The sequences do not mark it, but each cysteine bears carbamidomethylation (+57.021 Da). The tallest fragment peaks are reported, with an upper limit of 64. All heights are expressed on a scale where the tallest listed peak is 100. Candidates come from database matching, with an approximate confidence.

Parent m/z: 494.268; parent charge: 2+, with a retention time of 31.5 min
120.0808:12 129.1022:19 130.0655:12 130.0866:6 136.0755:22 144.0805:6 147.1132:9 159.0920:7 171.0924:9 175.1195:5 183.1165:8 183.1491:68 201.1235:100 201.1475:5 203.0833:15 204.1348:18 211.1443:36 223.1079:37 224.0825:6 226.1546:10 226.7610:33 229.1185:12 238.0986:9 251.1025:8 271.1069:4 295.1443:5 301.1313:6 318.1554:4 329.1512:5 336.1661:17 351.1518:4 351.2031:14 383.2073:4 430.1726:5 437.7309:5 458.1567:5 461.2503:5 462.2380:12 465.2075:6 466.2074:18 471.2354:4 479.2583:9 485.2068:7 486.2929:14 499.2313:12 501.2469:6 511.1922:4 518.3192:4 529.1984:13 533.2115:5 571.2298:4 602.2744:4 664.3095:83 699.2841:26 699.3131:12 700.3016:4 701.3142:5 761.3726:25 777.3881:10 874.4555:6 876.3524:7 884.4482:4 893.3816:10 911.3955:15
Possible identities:
#1 IPIPTHYF [95%]
Modifications: none
Molecular formula: C50H70N10O11
Share of listed intensity explained: 34%
Neutral mass: 986.521 Da
Order not fixed by the main ion series: P4-T5, Y7-F8
Ion assignments: 120.08 (immonium F); 136.08 (immonium Y); 183.15 (a2); 211.14 (b2); 318.16 (int(PTH-H2O)); 329.15 (y2); 336.17 (int(PTH)); 437.73 (y7++); 466.21 (y3); 499.23 (int(PTHY)); 664.31 (y5); 777.39 (y6); 874.46 (y7)

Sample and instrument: Pooled venom per species (30 µg) reduced, alkylated, FASP trypsin digestion, StageTip C18 desalting; 100 ng injected in triplicate on PepMap Neo C18 nanoLC, Orbitrap Exploris 480, positive DDA top-20 HCD. Sample details: material: venom (pooled per species); extract: in-solution tryptic digest (FASP); setting: wild-caught, Amazon rainforest. Proteolysis: trypsin. The instrument in this experiment was Orbitrap Exploris 480.